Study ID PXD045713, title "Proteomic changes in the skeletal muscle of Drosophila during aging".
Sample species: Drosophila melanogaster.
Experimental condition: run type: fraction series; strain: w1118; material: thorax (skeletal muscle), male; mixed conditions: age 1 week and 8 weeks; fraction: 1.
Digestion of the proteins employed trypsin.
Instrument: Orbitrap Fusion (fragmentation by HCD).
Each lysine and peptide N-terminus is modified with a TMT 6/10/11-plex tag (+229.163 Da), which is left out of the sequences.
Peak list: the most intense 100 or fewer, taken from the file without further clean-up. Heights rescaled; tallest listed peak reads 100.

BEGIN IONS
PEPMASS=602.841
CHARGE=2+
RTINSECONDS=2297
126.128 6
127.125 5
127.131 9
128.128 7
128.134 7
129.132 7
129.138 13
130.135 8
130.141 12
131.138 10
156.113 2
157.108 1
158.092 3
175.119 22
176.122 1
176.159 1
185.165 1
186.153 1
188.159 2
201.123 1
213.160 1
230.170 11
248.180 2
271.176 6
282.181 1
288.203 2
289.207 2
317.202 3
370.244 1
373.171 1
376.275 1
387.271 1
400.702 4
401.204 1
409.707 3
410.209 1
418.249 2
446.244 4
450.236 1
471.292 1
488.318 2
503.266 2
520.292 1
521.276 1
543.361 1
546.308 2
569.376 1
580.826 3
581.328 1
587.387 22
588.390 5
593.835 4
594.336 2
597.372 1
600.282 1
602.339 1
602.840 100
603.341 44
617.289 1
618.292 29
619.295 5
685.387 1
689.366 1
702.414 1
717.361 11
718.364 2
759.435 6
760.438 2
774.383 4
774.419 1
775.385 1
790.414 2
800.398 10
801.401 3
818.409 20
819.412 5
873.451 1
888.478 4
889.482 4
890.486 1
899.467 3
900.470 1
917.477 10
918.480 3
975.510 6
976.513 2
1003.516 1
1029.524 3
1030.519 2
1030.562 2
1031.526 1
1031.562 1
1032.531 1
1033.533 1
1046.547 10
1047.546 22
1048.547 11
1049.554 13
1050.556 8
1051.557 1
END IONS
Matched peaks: y1 = 175.12, y2 = 288.20, y3 = 387.27, y4 = 488.32, y5 = 587.39, y6 = 702.41, y7 = 759.44, y8 = 888.48, b1 = 317.20, b2 = 446.24, b3 = 503.27, b4 = 618.29, b5 = 717.36, b6 = 818.41, b7 = 917.48, b8 = 1030.56, y1-H2O = 157.11, y1-NH3 = 158.09, y2-NH3 = 271.18, y3-NH3 = 370.24, y4-NH3 = 471.29, y5-H2O = 569.38, y6-NH3 = 685.39, b4-H2O = 600.28, b6-H2O = 800.40, b7-H2O = 899.47, a2 = 418.25, a5 = 689.37, a6 = 790.41, a7 = 889.48, prec-H2O++ = 593.84, prec++ = 602.84, int(VL-CO) = 185.17, int(VT) = 201.12, int(VL) = 213.16, int(GDVT) = 373.17, cleaved tag = 230.17, reporter ion = 126.13, reporter ion = 127.13, reporter ion = 127.13, reporter ion = 128.13, reporter ion = 128.13, reporter ion = 129.13, reporter ion = 129.14, reporter ion = 130.14, reporter ion = 130.14, reporter ion = 131.14, y1 M+1 = 176.12, y5 M+1 = 588.39, prec-H2O++ M+1 = 594.34, prec++ M+1 = 603.34, b4 M+1 = 619.30, b5 M+1 = 718.36, y7 M+1 = 760.44, b6-H2O M+1 = 801.40, b6 M+1 = 819.41, a7 M+1 = 890.49, b7-H2O M+1 = 900.47, b7 M+1 = 918.48, b8 M+1 = 1031.56
Possible sequences:
  SEGDVTVLR (prob. 99%)
Theoretical neutral mass: 1203.6662 Da; Matched intensity: 79%; Bonds covered: 8 of 8; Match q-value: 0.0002; Species: Drosophila melanogaster; Precursor neutral mass: 1203.667 Da; Residues the ladder does not order: none